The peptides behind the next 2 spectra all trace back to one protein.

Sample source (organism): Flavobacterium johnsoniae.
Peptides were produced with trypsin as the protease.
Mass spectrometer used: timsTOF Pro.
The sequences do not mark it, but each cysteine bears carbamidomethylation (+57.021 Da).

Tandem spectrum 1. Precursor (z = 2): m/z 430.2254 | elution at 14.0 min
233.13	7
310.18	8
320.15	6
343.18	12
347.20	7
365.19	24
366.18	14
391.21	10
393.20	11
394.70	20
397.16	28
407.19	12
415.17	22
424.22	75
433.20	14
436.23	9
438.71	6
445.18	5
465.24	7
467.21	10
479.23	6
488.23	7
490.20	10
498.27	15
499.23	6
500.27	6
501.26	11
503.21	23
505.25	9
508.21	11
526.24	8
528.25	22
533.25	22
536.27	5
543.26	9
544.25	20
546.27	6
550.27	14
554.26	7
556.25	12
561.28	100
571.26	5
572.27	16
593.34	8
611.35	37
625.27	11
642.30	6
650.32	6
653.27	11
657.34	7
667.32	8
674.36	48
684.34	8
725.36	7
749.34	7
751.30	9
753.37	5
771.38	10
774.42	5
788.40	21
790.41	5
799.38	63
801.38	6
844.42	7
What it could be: {"ANIHNYK": "firm, 98%"}
Explained peaks:
310.18,y2 +YK
424.22,y3 +N
561.28,y4 +H
674.36,y5 +I
788.40,y6 +N
394.70,y6(2+)
436.23,b4
550.27,b5 +N
407.19,y3-NH3
544.25,y4-NH3
657.34,y5-NH3
771.38,y6-NH3
533.25,b5-NH3
365.19,int. NIH
415.17,int. HNY
479.23,int. NIHN

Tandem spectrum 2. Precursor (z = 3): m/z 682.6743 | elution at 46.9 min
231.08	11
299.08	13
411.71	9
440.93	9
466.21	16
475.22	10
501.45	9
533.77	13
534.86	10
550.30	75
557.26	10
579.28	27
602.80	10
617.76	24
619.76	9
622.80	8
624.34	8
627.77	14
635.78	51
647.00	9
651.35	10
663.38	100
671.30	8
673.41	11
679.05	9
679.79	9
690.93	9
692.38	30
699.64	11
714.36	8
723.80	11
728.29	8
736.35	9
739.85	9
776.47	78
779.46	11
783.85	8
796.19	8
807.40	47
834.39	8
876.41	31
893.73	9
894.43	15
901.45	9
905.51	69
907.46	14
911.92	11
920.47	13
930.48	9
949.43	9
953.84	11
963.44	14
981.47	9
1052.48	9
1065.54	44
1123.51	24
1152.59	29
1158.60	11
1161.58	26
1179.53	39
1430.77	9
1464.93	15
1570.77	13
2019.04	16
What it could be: {"IHQAEIDSSCELIDFLR": "firm, 99%"}
Explained peaks:
550.30,y4
663.38,y5 +I
776.47,y6 +L
905.51,y7 +E
1065.54,y8 +C
1152.59,y9 +S
834.39,y14(2+)
579.28,b5
692.38,b6 +I
807.40,b7 +D
894.43,b8 +S
981.47,b9 +S
635.78,b11(2+) +CE
876.41,b8-H2O
963.44,b9-H2O
739.85,b13-H2O(2+)

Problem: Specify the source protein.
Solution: L-glutamate gamma-semialdehyde dehydrogenase (SAMN05444388_101152, A0A1M5FX64).

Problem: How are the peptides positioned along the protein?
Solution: IHQAEIDSSCELIDFLR (134-150), ANIHNYK (279-285).

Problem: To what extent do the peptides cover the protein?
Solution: 24 of its 541 residues (4%).